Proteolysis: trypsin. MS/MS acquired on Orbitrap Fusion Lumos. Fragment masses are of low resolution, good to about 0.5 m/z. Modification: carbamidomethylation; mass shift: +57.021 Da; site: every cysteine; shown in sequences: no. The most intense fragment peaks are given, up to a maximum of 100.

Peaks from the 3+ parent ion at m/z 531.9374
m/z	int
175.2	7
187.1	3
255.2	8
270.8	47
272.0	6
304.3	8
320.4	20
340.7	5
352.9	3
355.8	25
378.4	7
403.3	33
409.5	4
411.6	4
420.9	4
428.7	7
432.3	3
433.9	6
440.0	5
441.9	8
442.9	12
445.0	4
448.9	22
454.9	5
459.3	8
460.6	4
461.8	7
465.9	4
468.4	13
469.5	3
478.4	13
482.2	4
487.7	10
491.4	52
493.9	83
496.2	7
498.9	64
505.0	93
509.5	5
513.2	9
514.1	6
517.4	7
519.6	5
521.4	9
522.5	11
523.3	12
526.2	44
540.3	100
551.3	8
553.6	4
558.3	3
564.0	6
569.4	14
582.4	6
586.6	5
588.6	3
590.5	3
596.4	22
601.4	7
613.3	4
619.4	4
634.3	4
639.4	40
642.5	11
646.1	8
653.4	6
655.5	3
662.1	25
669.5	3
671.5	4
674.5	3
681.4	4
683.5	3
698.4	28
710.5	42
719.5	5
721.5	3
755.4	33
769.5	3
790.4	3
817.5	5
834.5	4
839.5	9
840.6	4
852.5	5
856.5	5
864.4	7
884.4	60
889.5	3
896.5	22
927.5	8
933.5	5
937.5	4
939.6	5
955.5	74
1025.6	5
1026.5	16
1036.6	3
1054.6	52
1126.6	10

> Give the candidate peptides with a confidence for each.
DRPVTEGEAVHVER
Assignment confidence: firm, 99%
Close rivals: none close

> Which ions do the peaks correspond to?
y1: 175.2
b2-NH3: 255.2
y4(2+): 270.8
y2: 304.3
y5(2+): 320.4
y6(2+): 355.8
y3: 403.3
y12(3+): 441.9
b8(2+): 442.9
y8(2+): 448.9
b4: 468.4
b4 isotope: 469.5
b9(2+): 478.4
y13(3+): 493.9
y9(2+): 513.2
y4-NH3: 523.3
p-H2O(3+): 526.2
y4: 540.3
b5-H2O: 551.3
y10(2+): 564.0
b5: 569.4
b11(2+): 596.4
y11(2+): 613.3
y5: 639.4
y12(2+): 662.1
b6-NH3: 681.4
b6: 698.4
y6: 710.5
b7: 755.4
y7: 839.5
y7 isotope: 840.6
b8: 884.4
y8: 896.5
b9-H2O: 937.5
b9: 955.5
y9: 1025.6
b10-H2O: 1036.6
b10: 1054.6
y10: 1126.6

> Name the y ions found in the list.
y1, y2, y3, y4, y5, y6, y7, y8, y9, y10, y11, y12 and y13.

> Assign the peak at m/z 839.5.
Ion y7 is the peak at m/z 839.5: the last 7 residues (EAVHVER), charge 1+.